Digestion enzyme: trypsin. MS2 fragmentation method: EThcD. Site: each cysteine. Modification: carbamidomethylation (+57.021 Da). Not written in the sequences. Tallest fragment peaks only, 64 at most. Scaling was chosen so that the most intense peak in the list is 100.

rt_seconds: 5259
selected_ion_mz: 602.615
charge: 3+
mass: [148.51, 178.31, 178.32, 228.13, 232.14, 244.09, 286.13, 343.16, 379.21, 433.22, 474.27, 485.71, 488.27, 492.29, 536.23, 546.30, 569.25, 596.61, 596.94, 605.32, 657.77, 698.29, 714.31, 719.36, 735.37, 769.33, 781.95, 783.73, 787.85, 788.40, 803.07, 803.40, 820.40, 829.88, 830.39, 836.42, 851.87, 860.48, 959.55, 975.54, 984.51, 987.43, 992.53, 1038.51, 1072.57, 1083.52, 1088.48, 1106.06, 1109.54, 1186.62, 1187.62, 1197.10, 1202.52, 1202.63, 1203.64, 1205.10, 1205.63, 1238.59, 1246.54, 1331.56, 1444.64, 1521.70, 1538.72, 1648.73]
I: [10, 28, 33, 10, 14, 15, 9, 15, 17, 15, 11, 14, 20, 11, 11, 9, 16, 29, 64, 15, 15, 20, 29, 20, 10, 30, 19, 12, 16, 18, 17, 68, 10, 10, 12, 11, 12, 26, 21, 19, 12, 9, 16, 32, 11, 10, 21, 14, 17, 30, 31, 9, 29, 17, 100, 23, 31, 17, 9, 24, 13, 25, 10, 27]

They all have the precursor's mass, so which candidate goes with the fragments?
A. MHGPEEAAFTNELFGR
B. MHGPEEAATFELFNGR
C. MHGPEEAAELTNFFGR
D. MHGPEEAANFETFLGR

A

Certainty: confident, 99%
Peak labels: 232.14 is y2+; 379.21 is y3+; 492.29 is y4+; 735.37 is y6+; 836.42 is y7+; 605.32 is z5+; 719.36 is z6+; 820.40 is z7+; 1038.51 is z9+; 1109.54 is z10+; 1238.59 is z11+; 1521.70 is z14+; 829.88 is z15++; 485.71 is b9++; 536.23 is b10++; 657.77 is b12++; 714.31 is b13++; 787.85 is b14++; 286.13 is c2+; 569.25 is c5+; 698.29 is c6+; 769.33 is c7+; 987.43 is c9+; 1088.48 is c10+; 1202.52 is c11+; 1331.56 is c12+; 1444.64 is c13+; 1648.73 is c15+; 596.61 is parent-H2O+++; 596.94 is parent-NH3+++; 244.09 is int(NE); 830.39 is z15++ M+1